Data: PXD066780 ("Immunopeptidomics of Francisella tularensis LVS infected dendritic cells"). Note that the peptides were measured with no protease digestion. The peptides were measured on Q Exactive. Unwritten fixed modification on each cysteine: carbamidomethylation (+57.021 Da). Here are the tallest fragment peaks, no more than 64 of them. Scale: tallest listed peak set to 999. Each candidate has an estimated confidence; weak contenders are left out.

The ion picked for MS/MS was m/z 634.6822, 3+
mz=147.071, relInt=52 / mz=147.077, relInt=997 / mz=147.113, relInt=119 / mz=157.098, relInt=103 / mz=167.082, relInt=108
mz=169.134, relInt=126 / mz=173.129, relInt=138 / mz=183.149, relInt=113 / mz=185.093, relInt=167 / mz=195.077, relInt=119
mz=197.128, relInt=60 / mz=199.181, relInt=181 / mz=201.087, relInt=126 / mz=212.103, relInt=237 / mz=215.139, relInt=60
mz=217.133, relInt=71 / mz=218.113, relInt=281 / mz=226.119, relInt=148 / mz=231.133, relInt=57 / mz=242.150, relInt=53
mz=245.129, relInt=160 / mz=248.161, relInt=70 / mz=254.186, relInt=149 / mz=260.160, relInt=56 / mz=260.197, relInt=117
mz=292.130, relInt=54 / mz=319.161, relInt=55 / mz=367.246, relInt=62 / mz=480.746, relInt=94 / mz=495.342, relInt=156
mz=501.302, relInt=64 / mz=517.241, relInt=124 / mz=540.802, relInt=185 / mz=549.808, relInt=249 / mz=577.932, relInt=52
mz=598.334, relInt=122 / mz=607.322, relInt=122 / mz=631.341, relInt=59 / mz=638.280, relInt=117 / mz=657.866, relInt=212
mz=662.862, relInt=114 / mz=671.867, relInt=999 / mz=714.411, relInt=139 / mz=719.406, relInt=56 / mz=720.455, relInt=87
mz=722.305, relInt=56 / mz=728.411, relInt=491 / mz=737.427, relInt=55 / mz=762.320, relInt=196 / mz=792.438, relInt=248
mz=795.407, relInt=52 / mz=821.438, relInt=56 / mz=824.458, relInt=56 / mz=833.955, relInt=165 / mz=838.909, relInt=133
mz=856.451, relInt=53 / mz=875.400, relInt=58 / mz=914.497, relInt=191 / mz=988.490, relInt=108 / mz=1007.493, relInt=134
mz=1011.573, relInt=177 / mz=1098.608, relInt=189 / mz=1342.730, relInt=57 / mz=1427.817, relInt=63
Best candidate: RPLKPQYQSPFLQTAQ
Assignment confidence: 0.99
Modifications: none
Formula: C87H136N24O24
Calculated mass: 1901.0159 Da
Precursor error: +4.6 ppm
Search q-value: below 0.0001
Species: Mus musculus
Measured neutral mass: 1901.025 Da
Order not shown by the fragments: R1-L3, P5-Q6, Y7-Q8
Ions assigned: 147.077 -> y1, 218.113 -> y2, 319.161 -> y3, 367.246 -> b3, 495.342 -> b4, 720.455 -> b6, 1011.573 -> b8, 1098.608 -> b9, 549.808 -> b9(2+), 598.334 -> b10(2+), 1342.730 -> b11, 671.867 -> b11(2+), 728.411 -> b12(2+), 792.438 -> b13(2+), 201.087 -> y2-NH3, 540.802 -> b9-H2O(2+), 662.862 -> b11-H2O(2+), 719.406 -> b12-H2O(2+), 833.955 -> b14-H2O(2+), 157.098 -> internal-SP-CO, 167.082 -> internal-SP-H2O, 185.093 -> internal-SP, 217.133 -> internal-PF-CO, 226.119 -> internal-PQ, 242.150 -> internal-LQ, 245.129 -> internal-PF, 292.130 -> internal-QY, 517.241 -> internal-PQYQ